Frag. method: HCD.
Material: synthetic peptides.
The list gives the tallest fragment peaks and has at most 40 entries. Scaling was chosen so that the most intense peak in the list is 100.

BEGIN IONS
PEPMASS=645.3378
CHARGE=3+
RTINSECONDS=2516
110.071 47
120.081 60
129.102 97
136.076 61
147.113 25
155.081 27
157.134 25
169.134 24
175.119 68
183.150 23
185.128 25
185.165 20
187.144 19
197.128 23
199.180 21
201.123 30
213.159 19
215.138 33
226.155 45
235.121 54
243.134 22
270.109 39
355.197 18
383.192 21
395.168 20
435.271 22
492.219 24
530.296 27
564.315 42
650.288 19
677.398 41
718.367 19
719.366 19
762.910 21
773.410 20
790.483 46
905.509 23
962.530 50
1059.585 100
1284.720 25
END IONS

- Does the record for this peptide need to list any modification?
  The answer is no.

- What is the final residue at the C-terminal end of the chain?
  R = arginine.

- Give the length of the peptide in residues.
  The peptide is 17 residues long.

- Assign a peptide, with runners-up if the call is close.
  ASPHQEPKPGDLIEIFR - good

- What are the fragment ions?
  imm. H 110.071
imm. F 120.081
int(PG) 155.081
y1 175.119
int(IE-CO) 215.138
int(PK) 226.155
int(PH) 235.121
int(IE) 243.134
int(PGD) 270.109
int(EPK) 355.197
int(PGDL) 383.192
int(HQE) 395.168
y3 435.271
int(PHQE) 492.219
y9++ 530.296
y4 564.315
b6 650.288
y5 677.398
y13-NH3++ 762.910
y6 790.483
y7 905.509
y8 962.530
y9 1059.585
y11 1284.720

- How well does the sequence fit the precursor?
  Since the calculated m/z is 645.3425, the error works out to -7.3 ppm.

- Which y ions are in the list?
  y1, y3, y4, y5, y6, y7, y8, y9 and y11.

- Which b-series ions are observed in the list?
  b6.